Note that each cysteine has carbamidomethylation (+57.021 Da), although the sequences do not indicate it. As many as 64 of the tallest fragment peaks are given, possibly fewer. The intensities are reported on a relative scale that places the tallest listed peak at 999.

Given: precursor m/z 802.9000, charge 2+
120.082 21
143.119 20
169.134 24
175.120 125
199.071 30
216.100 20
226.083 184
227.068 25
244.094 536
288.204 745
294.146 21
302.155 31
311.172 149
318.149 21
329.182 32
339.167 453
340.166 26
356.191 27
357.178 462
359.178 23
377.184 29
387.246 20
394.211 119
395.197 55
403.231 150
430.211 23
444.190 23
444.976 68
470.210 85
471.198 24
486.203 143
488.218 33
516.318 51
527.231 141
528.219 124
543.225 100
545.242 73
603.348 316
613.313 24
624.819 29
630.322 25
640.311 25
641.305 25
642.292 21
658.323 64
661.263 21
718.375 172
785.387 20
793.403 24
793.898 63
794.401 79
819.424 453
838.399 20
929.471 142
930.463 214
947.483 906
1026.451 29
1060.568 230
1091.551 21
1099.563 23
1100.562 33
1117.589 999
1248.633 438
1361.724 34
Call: QN[Deamidated]LMGIQTDSIDLR (70%); else Q[Deamidated]NLMGIQTDSIDLR (30%)
Precursor neutral mass: 1603.785 Da
Fragment assignments (best match):
175.12  y1
216.10  a2
226.08  b2-H2O
227.07  b2-NH3
244.09  b2
288.20  y2
302.16  LMG internal
329.18  a3
339.17  b3-H2O
357.18  b3
403.23  y3
430.21  MGIQ internal
470.21  b4-H2O
471.20  b4-NH3
488.22  b4
516.32  y4
527.23  b5-H2O
528.22  b5-NH3
545.24  b5
603.35  y5
624.82  y11²⁺
640.31  b6-H2O
641.31  b6-NH3
658.32  b6
718.38  y6
793.90  prec-H2O²⁺
794.40  prec-H2O²⁺ M+1
819.42  y7
929.47  y8-H2O
930.46  y8-NH3
947.48  y8
1060.57  y9
1100.56  y10-NH3
1117.59  y10
1248.63  y11
1361.72  y12

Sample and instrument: The analysed material came from Homo sapiens. The peptides result from digestion with trypsin. Fragmentation was done with HCD.